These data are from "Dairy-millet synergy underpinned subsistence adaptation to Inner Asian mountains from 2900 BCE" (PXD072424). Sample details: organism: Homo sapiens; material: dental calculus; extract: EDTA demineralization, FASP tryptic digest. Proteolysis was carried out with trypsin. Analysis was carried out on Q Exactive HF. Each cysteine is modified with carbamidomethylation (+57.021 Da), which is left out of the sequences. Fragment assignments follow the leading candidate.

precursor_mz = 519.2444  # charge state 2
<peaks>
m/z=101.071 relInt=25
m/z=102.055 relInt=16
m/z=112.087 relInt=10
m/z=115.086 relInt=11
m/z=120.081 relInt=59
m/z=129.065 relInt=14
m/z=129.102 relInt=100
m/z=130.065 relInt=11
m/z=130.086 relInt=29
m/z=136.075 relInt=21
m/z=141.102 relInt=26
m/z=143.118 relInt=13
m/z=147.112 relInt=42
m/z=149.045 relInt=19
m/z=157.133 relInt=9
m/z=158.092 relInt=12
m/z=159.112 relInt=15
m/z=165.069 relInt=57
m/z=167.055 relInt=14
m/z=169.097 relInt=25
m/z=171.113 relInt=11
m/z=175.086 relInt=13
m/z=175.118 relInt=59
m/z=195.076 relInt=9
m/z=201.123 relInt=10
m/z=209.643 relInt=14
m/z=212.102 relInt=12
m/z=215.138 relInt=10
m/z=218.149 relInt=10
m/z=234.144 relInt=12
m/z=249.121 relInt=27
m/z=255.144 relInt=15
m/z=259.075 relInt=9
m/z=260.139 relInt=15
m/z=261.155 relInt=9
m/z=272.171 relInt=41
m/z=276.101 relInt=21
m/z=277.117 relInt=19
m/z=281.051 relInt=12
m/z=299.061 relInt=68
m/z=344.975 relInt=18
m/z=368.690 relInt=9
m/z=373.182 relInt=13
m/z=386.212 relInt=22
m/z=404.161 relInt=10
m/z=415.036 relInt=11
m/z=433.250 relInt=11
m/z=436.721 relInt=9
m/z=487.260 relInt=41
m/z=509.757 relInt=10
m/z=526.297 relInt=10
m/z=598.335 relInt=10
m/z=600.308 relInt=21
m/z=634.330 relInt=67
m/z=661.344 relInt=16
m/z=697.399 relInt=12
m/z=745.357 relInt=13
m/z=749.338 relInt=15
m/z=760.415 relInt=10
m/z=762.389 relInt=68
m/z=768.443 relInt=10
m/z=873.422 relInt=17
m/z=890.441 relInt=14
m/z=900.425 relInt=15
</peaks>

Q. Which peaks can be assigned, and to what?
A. 175.12 -> y_1 +R | 272.17 -> y_2 +P | 386.21 -> y_3 +N | 487.26 -> y_4 +T | 634.33 -> y_5 +F | 762.39 -> y_6 +Q | 890.44 -> y_7 +Q | 276.10 -> b_2 +M[Oxidation]Q | 404.16 -> b_3 +Q | 158.09 -> y_1-17 | 255.14 -> y_2-17 | 745.36 -> y_6-17 | 373.18 -> y_6-17^2+ | 873.42 -> y_7-17 | 436.72 -> y_7-18^2+ | 212.10 -> b_2-64 | 259.08 -> b_2-17 | 101.07 -> imm. Q | 112.09 -> imm. R-17 | 120.08 -> imm. F

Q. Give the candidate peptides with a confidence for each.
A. M[Oxidation]QQFTNPR (prob. 0.99)

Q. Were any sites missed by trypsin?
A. No missed cleavages.